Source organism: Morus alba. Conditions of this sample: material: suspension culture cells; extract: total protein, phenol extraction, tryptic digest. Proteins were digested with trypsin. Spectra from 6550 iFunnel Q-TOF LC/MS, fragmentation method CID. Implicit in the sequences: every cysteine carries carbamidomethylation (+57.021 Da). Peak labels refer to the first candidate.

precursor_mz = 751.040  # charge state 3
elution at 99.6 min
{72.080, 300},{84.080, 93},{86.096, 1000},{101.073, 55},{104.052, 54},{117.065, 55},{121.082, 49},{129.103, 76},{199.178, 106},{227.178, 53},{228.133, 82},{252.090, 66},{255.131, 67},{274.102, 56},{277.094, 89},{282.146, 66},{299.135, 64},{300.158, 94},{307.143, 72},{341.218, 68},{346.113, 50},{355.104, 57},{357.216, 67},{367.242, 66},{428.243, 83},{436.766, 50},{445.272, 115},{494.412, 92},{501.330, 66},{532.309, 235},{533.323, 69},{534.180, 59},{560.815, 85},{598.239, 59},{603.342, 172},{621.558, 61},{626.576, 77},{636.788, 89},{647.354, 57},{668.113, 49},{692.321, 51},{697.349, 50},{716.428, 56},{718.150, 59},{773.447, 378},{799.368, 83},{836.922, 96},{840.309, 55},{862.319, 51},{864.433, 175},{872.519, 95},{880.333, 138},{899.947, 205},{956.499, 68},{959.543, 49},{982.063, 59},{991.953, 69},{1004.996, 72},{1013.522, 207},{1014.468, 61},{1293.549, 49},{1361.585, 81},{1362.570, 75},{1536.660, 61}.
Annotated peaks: y4 = 445.272; y5 +S = 532.309; y6 +A = 603.342; y7 +L = 716.428; y8 +G = 773.447; y9 +V = 872.519; y9 2+ = 436.766; y10 +S = 959.543; b3 +SGE = 274.102; b8 = 880.333; y1-H2O = 129.103; y4-NH3 = 428.243; b8-H2O = 862.319; b13-H2O = 1361.585; b13-NH3 = 1362.570; a2 = 117.065; internal VGLA = 341.218; Imm-V = 72.080; Imm-K-NH3 = 84.080; Imm-L/I = 86.096
Possible sequences:
* SGETEDNFIADLSVGLASGQIK (prob. 90%)
Modified residues: none | Calculated mass: 2250.1016 Da | Explained intensity: 49% | Protein: phosphopyruvate hydratase (L484_004312, W9SEQ1) | Location: 445-466 | Measured neutral mass: 2250.098 Da | Residues the ladder does not order: S1-E3, T4-F8, I9-L12, G19-K22